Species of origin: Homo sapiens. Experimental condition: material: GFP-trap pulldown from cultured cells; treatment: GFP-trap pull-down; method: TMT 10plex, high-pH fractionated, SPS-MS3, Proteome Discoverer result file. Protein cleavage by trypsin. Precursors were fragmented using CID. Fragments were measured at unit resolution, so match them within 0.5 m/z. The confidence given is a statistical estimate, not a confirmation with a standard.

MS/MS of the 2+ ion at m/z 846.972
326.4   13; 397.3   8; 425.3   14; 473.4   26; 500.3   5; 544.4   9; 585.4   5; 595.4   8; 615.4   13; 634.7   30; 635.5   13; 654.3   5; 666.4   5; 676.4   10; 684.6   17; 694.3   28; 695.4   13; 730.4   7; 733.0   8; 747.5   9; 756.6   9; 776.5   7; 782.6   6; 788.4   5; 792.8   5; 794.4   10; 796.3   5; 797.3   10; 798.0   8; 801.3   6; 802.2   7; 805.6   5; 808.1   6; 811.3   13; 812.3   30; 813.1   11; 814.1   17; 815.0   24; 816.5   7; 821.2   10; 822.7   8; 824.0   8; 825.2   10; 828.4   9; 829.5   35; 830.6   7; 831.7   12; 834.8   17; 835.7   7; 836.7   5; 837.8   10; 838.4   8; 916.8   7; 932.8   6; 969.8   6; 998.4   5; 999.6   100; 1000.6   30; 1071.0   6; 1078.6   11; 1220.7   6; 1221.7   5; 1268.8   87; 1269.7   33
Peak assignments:
m/z 473.4: y2+
m/z 544.4: y3+
m/z 615.4: y4+
m/z 730.4: y5+
m/z 831.7: y6+
m/z 999.6: y8+
m/z 500.3: y8++
m/z 1268.8: y11+
m/z 684.6: y12++
m/z 326.4: b3+
m/z 425.3: b4+
m/z 694.3: b7+
m/z 1078.6: b11+
m/z 1220.7: b13+
m/z 676.4: b7-H2O+
m/z 397.3: a4+
m/z 595.4: a6+
m/z 666.4: a7+
m/z 695.4: b7+ 13C
m/z 1000.6: y8+ 13C
m/z 1221.7: b13+ 13C
m/z 1269.7: y11+ 13C
Assignment: VPEVPTAPATDAAPK(tmt)
P(correct): 99%
Elemental formula: C73[13C]4H126N17[15N]O24; Backbone bonds with an ion: 8 of 14; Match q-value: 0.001; Protein's organism: Homo sapiens; Observed mass: 1691.929 Da; Order not shown by the fragments: V1-E3, P5-A7, P8-A9, P14-K15